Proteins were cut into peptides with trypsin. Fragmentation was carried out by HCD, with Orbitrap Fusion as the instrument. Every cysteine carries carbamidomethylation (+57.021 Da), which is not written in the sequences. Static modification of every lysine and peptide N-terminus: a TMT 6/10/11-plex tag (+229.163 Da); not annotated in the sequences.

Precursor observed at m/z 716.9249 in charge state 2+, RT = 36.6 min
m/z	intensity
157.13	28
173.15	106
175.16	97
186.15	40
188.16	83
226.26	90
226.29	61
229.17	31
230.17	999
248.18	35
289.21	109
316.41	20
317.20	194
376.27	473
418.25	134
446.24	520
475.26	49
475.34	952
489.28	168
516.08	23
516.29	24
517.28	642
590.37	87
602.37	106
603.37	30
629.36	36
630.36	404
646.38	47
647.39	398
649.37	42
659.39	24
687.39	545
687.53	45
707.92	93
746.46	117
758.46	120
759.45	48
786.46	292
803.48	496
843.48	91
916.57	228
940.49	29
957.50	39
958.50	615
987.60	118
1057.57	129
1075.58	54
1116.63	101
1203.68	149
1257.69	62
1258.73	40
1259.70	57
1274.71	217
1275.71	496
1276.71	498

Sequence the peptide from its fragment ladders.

Precursor m/z 716.9249, charge 2+, neutral mass 1431.835 Da.

y-ion series, C-terminus onward, starting at 19.018 (water plus a proton):
y1 376.27: +357.25 = K(+229.16)
y2 475.34: +99.07 = V
y3 590.37: +115.03 = D
y4 647.39: +57.02 = G
y5 746.46: +99.07 = V
y6 803.48: +57.02 = G
y7 916.57: +113.09 = L/I
y8 987.60: +71.03 = A
Step from the last y ion to MH+: 445.24 = a gap consistent with D + T, or E + S, after taking off the terminal +229.16

Beginning at a proton (1.007), read the b ions from the N-terminus:
b1 317.20: +316.19 = S with the terminal +229.16
b2 446.24: +129.04 = E
b3 517.28: +71.04 = A
b4 630.36: +113.08 = L/I
b5 687.39: +57.03 = G
b6 786.46: +99.07 = V
b7 843.48: +57.02 = G
b8 958.50: +115.02 = D
b9 1057.57: +99.07 = V
Whole peptide (MH+, less water) minus the last b ion: 357.26 = K(+229.16)

It matches SEALGVGDVK, which is 1431.834 Da by calculation. The steps do not tell L from I, so the letters chosen there are not shown by the ladders.

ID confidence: almost certain
Fragment ions: 230.17 is cleaved tag, 289.21 is a_1+, 317.20 is b_1+, 376.27 is y_1+, 418.25 is a_2+, 446.24 is b_2+, 475.34 is y_2+, 489.28 is a_3+, 517.28 is b_3+, 590.37 is y_3+, 630.36 is b_4+, 647.39 is y_4+, 659.39 is a_5+, 687.39 is b_5+, 707.92 is parent-H2O++, 746.46 is y_5+, 758.46 is a_6+, 786.46 is b_6+, 803.48 is y_6+, 843.48 is b_7+, 916.57 is y_7+, 940.49 is b_8-H2O+, 958.50 is b_8+, 987.60 is y_8+, 1057.57 is b_9+